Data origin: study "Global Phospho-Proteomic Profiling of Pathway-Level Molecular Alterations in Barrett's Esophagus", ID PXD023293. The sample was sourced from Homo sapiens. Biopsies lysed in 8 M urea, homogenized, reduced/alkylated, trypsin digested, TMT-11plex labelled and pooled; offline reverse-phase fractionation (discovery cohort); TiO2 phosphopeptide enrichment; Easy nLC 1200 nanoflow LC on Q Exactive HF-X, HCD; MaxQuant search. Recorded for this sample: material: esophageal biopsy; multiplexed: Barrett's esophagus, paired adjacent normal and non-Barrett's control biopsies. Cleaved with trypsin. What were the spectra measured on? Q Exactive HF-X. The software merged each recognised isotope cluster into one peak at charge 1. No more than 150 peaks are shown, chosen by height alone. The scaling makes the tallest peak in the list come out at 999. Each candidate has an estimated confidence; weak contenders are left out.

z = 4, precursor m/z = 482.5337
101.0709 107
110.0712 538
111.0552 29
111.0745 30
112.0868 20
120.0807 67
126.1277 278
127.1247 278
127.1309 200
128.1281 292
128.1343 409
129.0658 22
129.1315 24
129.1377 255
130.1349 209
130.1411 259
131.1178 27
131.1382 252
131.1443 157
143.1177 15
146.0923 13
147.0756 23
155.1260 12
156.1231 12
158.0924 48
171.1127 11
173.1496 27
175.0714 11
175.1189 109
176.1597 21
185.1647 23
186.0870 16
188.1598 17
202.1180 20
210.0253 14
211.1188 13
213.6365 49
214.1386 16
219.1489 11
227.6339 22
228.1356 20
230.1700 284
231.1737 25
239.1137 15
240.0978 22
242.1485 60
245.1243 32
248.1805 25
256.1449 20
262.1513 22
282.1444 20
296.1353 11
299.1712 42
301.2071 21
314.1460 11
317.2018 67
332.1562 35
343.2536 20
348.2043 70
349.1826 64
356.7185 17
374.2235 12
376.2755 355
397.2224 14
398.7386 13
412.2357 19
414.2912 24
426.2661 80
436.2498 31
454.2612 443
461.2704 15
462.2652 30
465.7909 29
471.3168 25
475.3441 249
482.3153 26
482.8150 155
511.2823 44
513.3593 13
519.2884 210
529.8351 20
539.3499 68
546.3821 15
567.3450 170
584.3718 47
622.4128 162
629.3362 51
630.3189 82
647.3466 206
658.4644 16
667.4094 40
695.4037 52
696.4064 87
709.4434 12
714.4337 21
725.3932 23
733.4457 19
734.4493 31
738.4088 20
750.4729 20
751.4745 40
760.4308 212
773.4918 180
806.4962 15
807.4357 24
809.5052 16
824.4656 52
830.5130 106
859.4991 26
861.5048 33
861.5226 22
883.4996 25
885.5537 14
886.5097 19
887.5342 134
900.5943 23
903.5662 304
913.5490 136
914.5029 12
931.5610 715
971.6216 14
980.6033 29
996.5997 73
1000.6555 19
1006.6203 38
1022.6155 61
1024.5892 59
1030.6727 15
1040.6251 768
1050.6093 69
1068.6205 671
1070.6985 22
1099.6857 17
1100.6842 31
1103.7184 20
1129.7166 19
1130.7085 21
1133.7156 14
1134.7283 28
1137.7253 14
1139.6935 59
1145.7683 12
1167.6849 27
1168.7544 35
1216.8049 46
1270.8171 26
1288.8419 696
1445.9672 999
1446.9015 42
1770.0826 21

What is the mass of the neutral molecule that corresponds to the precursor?
The calculation (m/z − 1.00728) × 4 returns 1926.106 Da.

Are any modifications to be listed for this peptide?
Yep: a TMT 6/10/11-plex tag on the N-terminus and a TMT 6/10/11-plex tag on K2.

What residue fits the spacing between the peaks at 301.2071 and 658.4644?
Measured gap 357.2573 versus residue mass 357.2579: a match to lysine (K) with a TMT 6/10/11-plex tag.

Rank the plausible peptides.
{"(+229.16)-AK(+229.16)DGTHVLQGLSSR": 0.99}

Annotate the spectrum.
175.12 y1 +R | 262.15 y2 +S | 349.18 y3 +S | 462.27 y4 +L | 519.29 y5 +G | 647.35 y6 +Q | 760.43 y7 +L | 859.50 y8 +V | 301.21 b1 +(+229.16)-A | 658.46 b2 +K(+229.16) | 773.49 b3 +D | 830.51 b4 +G | 931.56 b5 +T | 1068.62 b6 +H | 1167.68 b7 +V | 158.09 y1-NH3 | 245.12 y2-NH3 | 332.16 y3-NH3 | 629.34 y6-H2O | 630.32 y6-NH3 | 913.55 b5-H2O | 1050.61 b6-H2O | 696.41 b9-NH3(2+) | 903.57 a5 | 1040.63 a6 | 1139.69 a7 | 296.14 int GTH | 299.17 int LQG | 101.07 imm. Q | 110.07 imm. H | 112.09 imm. R-NH3 | 230.17 whole tag | 126.13 reporter | 127.12 reporter | 127.13 reporter | 128.13 reporter | 128.13 reporter | 129.13 reporter | 129.14 reporter | 130.13 reporter | 130.14 reporter | 131.14 reporter | 131.14 reporter | 111.07 imm. H+i | 231.17 whole tag+i

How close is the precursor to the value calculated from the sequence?
The expected m/z is 482.5336, making the error +0.2 ppm.